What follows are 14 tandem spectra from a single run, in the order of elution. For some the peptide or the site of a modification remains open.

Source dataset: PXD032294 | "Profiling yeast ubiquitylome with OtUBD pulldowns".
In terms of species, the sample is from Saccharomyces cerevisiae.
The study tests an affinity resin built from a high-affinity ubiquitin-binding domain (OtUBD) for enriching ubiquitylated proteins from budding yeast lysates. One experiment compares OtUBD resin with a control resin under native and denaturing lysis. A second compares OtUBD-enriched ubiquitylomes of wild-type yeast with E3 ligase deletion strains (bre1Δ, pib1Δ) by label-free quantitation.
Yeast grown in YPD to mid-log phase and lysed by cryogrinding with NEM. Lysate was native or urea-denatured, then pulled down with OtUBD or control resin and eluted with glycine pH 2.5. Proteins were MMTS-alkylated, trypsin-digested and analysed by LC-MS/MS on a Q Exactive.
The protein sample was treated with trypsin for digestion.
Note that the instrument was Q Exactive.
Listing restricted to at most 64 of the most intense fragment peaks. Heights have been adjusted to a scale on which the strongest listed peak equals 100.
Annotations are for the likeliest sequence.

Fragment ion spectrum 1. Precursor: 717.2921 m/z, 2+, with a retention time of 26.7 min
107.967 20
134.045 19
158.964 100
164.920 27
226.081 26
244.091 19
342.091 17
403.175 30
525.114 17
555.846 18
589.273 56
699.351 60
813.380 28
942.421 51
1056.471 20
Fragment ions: 134.045 y1+, 699.351 b6+, 813.380 b7+, 942.421 b8+, 1056.471 b9+
Suggested sequence: IGRENENENEDD (high, 90%)
Modified residues: none
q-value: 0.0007
Residues the ladder does not order: I1-E6, E10-D11

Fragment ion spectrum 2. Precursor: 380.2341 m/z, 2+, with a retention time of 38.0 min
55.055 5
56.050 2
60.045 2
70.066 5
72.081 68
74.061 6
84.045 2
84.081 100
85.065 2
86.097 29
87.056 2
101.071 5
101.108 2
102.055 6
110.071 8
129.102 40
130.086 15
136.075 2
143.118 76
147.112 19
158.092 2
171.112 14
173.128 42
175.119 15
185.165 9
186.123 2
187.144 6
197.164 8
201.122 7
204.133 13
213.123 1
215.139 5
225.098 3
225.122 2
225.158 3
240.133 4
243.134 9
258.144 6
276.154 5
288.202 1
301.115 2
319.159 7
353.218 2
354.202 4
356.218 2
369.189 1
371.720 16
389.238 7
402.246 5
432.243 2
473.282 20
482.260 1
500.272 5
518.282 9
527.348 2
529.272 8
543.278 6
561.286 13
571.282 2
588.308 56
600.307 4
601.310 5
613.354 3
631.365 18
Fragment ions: 147.112 y1+, 389.238 y3+, 171.112 b2+, 258.144 b3+, 500.272 b5+, 613.354 b6+, 129.102 y1-H2O+, 130.086 y1-NH3+, 240.133 b3-H2O+, 353.218 b4-H2O+, 482.260 b5-H2O+, 143.118 a2+, 371.720 parent-NH3++, 356.218 internal LEL, 60.045 imm(S), 84.045 imm(E-H2O), 84.081 imm(K-NH3), 86.097 imm(L/I), 101.108 imm(K), 102.055 imm(E)
Suggested sequence: GLSLELK (low, 55%); VASLIEK (very low, 5%)
Another sequence also explains some of the peaks.

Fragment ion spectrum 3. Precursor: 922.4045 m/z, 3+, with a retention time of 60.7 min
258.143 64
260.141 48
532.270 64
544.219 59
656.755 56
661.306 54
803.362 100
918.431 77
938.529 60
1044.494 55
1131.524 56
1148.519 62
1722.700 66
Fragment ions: 532.270 y4+, 661.306 y5+, 1148.519 y9+, 260.141 b2+, 803.362 b7+, 1044.494 b9+, 1131.524 b10+, 258.143 y2-NH3+
Suggested sequence: MKDDLEAIQSNNEEDDEKEQEQK (high, 90%)
Modified residues: none
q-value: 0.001
Residues the ladder does not order: M1-K2, D3-A7, I8-Q9, N11-E14, D15-K18, Q20-K23

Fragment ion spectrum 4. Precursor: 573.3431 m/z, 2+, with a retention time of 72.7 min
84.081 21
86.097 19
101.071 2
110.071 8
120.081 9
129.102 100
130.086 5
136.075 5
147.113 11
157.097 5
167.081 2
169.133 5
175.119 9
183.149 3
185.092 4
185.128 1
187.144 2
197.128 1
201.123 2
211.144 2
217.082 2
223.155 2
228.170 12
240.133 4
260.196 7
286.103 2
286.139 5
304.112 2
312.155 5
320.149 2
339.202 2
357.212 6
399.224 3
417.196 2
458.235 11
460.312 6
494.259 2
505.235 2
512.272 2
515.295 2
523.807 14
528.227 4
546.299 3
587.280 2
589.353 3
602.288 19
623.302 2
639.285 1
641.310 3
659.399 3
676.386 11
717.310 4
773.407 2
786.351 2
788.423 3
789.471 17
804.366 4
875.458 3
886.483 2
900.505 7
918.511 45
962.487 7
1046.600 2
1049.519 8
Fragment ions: 147.113 y1+, 260.196 y2+, 460.312 y4+, 589.353 y5+, 676.386 y6+, 789.471 y7+, 918.511 y8+, 1046.600 y9+, 523.807 y9++, 228.170 b2+, 357.212 b3+, 773.407 b7+, 886.483 b8+, 129.102 y1-H2O+, 130.086 y1-NH3+, 900.505 y8-H2O+, 515.295 y9-NH3++, 211.144 b2-NH3+, 339.202 b3-H2O+, 286.103 internal SES-H2O, 304.112 internal SES, 417.196 internal LSES, 84.081 imm(K-NH3), 86.097 imm(L/I)
Suggested sequence: VKELSESILK (very high, 99%)
Modified residues: none
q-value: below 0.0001
Residues the ladder does not order: none

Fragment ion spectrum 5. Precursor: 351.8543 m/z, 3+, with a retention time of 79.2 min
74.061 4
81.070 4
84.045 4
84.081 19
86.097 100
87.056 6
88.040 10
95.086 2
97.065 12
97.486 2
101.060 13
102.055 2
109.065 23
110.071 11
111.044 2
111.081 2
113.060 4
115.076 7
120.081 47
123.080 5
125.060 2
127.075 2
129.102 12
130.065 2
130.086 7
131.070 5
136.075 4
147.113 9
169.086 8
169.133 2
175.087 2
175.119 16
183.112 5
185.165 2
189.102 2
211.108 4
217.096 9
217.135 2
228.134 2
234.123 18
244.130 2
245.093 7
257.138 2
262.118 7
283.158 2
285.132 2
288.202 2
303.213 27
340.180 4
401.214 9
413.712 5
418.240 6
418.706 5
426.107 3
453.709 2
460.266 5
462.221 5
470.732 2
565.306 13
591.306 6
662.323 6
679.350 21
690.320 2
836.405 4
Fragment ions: 175.119 y1+, 303.213 y2+, 418.240 y3+, 565.306 y4+, 283.158 y4++, 679.350 y5+, 340.180 y5++, 413.712 y6++, 470.732 y7++, 228.134 b2+, 401.214 y3-NH3+, 662.323 y5-NH3+, 462.221 y7-NH3++, 211.108 b2-NH3+, 234.123 internal NF-CO, 244.130 internal DK, 262.118 internal NF, 84.081 imm(K-NH3), 86.097 imm(L/I), 87.056 imm(N), 88.040 imm(D), 120.081 imm(F)
Suggested sequence: LNFNFDKR (very high, 99%)
Modified residues: none
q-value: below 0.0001
Residues the ladder does not order: none

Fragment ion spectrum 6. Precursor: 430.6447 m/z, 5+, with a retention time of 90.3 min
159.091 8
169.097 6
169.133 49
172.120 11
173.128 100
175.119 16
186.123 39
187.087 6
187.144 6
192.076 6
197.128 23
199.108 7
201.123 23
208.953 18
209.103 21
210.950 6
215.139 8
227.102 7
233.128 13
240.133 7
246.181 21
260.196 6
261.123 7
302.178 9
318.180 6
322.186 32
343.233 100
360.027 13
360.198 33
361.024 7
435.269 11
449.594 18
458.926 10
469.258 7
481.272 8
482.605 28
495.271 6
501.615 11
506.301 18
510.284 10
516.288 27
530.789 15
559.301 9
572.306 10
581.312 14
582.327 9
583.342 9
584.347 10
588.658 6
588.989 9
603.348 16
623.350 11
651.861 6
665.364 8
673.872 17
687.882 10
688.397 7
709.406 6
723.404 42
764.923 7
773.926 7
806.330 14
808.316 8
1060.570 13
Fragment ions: 246.181 y2+, 343.233 y3+, 172.120 y3++, 506.301 y4+, 603.348 y5+, 302.178 y5++, 588.658 y16+++, 201.123 b2+, 687.882 b13++, 458.926 b13+++, 723.404 b14++, 482.605 b14+++, 773.926 b15++, 516.288 b15+++, 240.133 b3-H2O+, 764.923 b15-H2O++, 173.128 a2+, 169.133 internal PV-CO, 186.123 internal GK, 197.128 internal PV, 199.108 internal TP, 233.128 internal PY-CO, 261.123 internal PY, 588.989 y16+++ 13C
Suggested sequence: SLGKPGSMHLRPIATPYPVK (high, 90%)
Modified residues: none
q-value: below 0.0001
Residues the ladder does not order: S1-L2, G3-K4, P5-I13, V19-K20

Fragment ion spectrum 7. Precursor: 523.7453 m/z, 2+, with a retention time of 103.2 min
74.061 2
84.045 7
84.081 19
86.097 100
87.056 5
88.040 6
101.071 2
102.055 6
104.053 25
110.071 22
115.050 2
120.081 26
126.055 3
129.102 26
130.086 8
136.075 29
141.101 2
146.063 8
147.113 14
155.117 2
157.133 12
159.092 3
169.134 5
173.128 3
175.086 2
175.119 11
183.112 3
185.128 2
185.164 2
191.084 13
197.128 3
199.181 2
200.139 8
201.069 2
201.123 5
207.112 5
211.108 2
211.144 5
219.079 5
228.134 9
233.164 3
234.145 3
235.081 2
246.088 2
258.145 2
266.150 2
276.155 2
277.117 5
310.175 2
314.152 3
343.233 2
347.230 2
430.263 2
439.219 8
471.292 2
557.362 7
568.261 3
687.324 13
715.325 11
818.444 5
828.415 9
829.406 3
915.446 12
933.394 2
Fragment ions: 147.113 y1+, 276.155 y2+, 439.219 y3+, 568.261 y4+, 715.325 y5+, 828.415 y6+, 915.446 y7+, 219.079 b2+, 129.102 y1-H2O+, 130.086 y1-NH3+, 258.145 y2-H2O+, 201.069 b2-H2O+, 314.152 b3-H2O+, 191.084 a2+, 173.128 internal SL-CO, 183.112 internal SL-H2O, 201.123 internal SL, 277.117 internal FE, 84.045 imm(E-H2O), 84.081 imm(K-NH3), 86.097 imm(L/I), 102.055 imm(E), 104.053 imm(M), 120.081 imm(F), 136.075 imm(Y)
Suggested sequence: MSLFEYEK (very high, 99%)
Modified residues: none
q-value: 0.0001
Residues the ladder does not order: none

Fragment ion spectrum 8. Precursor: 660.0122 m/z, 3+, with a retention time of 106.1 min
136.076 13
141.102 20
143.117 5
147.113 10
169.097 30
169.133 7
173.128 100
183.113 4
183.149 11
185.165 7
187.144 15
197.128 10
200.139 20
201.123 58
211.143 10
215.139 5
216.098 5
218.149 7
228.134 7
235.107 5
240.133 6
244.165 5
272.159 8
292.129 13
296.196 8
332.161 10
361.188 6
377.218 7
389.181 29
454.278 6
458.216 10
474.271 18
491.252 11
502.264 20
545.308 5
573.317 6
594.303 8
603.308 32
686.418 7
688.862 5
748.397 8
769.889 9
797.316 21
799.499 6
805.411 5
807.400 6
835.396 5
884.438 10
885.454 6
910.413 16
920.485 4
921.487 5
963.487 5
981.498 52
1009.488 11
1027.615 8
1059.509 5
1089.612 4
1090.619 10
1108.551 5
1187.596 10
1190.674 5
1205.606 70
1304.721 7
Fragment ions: 147.113 y1+, 454.278 y4+, 981.498 y9+, 491.252 y9++, 1304.721 y12+, 201.123 b2+, 884.438 b8+, 963.487 y9-H2O+, 183.113 b2-H2O+, 173.128 a2+
Suggested sequence: SITNEEPIIPSVDEHGLK (high, 90%)
Modified residues: none
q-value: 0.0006
Residues the ladder does not order: S1-I2, T3-E6, P7-I8, P10-E14, H15-L17

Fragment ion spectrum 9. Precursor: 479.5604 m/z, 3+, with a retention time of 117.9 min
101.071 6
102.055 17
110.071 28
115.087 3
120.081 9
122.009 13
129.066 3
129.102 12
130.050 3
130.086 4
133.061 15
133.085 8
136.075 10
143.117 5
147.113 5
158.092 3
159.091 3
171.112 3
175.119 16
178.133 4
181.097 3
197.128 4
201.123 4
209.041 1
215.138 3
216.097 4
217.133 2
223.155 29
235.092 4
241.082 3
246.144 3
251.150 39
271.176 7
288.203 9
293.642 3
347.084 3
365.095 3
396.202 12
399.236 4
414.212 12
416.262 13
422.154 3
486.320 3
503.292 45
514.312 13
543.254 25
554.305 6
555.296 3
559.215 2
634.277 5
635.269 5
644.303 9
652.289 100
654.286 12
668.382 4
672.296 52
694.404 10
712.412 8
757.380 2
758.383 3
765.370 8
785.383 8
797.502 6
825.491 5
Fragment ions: 175.119 y1+, 288.203 y2+, 416.262 y3+, 503.292 y4+, 652.289 y5+, 765.370 y6+, 251.150 b2+, 414.212 b3+, 543.254 b4+, 672.296 b5+, 785.383 b6+, 158.092 y1-NH3+, 271.176 y2-NH3+, 399.236 y3-NH3+, 634.277 y5-H2O+, 396.202 b3-H2O+, 654.286 b5-H2O+, 223.155 a2+, 644.303 a5+, 216.097 internal SQ, 347.084 internal C[+45.9877]SQ-H2O, 365.095 internal C[+45.9877]SQ, 422.154 internal YEE, 101.071 imm(Q), 102.055 imm(E), 110.071 imm(H), 136.075 imm(Y)
Suggested sequence: HIYEEIC[+45.9877]SQLR (very high, 99%)
Modified residues: methylthio (MMTS) blocking on C7
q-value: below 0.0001
Residues the ladder does not order: H1-I2

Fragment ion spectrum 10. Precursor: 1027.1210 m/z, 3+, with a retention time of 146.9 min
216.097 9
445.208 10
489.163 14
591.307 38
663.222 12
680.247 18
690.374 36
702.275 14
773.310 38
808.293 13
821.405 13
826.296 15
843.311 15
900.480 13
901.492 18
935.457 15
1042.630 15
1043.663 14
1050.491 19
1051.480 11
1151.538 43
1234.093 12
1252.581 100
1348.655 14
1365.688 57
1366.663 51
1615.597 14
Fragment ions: 591.307 y5+, 690.374 y6+, 821.405 y7+, 935.457 y8+, 1050.491 y9+, 1151.538 y10+, 1252.581 y11+, 680.247 b6+, 843.311 b7+, 1615.597 b14+, 1348.655 y12-NH3+, 663.222 b6-NH3+, 826.296 b7-NH3+, 489.163 internal PEM[+15.9949]D, 702.275 internal PEM[+15.9949]DVN
Suggested sequence: YSGNEEYPEM[+15.9949]DVNAVLTTDNMVSEVTR (high, 90%)
Modified residues: oxidation on M10
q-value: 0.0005
Residues the ladder does not order: Y1-E6, P8-A14, V15-L16, S23-R27

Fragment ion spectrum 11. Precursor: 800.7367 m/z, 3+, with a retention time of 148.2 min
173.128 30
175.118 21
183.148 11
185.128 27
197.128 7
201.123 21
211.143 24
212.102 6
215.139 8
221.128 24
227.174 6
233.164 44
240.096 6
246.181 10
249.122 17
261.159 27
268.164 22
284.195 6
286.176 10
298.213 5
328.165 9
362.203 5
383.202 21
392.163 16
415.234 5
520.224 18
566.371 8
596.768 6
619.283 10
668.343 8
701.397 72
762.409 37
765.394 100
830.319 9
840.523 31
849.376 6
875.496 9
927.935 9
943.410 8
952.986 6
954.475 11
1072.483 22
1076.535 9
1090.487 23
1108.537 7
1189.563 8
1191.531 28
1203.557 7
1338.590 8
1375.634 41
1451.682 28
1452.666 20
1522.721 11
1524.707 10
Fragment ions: 246.181 y2+, 668.343 y5+, 765.394 y6+, 383.202 y6++, 927.935 y15++, 1108.537 y18++, 185.128 b2+, 286.176 b3+, 1375.634 b12+, 1522.721 b13+, 701.397 y6-CH4SO+, 1076.535 y18-CH4SO++, 268.164 b3-H2O+, 415.234 b4-H2O+, 392.163 internal PFM[+15.9949], 520.224 internal PFM[+15.9949]Q
Suggested sequence: AITFLNEGREEDFIPFM[+15.9949]QVK (high, 90%)
Modified residues: oxidation on M17
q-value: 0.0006
Residues the ladder does not order: A1-I2, F4-L5, N6-D12, F16-Q18, V19-K20

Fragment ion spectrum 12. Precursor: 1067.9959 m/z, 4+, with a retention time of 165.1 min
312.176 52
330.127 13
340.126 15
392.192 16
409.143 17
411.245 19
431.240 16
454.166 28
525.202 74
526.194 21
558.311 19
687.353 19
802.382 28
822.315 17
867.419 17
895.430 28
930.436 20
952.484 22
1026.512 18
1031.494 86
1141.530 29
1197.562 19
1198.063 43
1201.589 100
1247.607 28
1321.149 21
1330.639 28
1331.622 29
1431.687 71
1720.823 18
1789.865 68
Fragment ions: 312.176 y2+, 411.245 y3+, 558.311 y4+, 687.353 y5+, 802.382 y6+, 930.436 y7+, 1031.494 y8+, 1201.589 y10+, 1330.639 y11+, 1431.687 y12+, 1789.865 y16+, 895.430 y16++, 340.126 b3-H2O+, 454.166 b4-H2O+, 525.202 b5-H2O+, 526.194 b5-NH3+, 330.127 internal AEE
Suggested sequence: ENNNAEFNAYHTLTAEEAAEFIGTSLTEGLTQDEFVHR (high, 90%)
Modified residues: none
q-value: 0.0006
Residues the ladder does not order: E1-I22, G23-L26, G29-L30, H37-R38

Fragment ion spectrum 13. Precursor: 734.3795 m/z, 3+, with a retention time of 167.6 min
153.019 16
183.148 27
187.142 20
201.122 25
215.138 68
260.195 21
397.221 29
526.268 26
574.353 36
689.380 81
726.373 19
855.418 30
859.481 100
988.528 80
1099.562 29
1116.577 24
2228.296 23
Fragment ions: 260.195 y2+, 574.353 y5+, 689.380 y6+, 859.481 y8+, 988.528 y9+, 1116.577 y10+, 726.373 b6+, 855.418 b7+, 1099.562 y10-NH3+, 215.138 a2+, 201.122 internal LS, 397.221 internal PLW
Suggested sequence: ELSPLWEMVQEGIDLNSIK (high, 90%)
Modified residues: none
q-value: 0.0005
Residues the ladder does not order: E1-W6, M8-V9, G12-I13, L15-S17, I18-K19

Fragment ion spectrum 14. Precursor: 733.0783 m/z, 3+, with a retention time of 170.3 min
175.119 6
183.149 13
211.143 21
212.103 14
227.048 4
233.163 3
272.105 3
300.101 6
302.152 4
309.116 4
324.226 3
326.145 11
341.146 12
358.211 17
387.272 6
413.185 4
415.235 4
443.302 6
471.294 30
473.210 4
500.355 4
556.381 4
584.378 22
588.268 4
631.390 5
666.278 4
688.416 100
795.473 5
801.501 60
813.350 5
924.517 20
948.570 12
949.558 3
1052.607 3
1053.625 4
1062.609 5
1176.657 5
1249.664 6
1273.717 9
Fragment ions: 175.119 y1+, 387.272 y3+, 500.355 y4+, 631.390 y5+, 688.416 y6+, 801.501 y7+, 948.570 y8+, 1062.609 y9+, 1176.657 y10+, 1273.717 y11+, 211.143 b2+, 324.226 b3+, 471.294 b4+, 584.378 b5+, 795.473 b7+, 924.517 b8+, 1249.664 b11+, 183.149 a2+, 443.302 a4+, 556.381 a5+, 212.103 internal PN, 302.152 internal IGM, 326.145 internal PNN, 341.146 internal PNE, 358.211 internal PIF, 415.235 internal IGML, 473.210 internal PNNF, 666.278 internal PNEPNN
Suggested sequence: IPIFLPNEPNNFIGMLLVR (very high, 99%)
Modified residues: none
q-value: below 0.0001
Residues the ladder does not order: I1-P2, P6-N7, L17-V18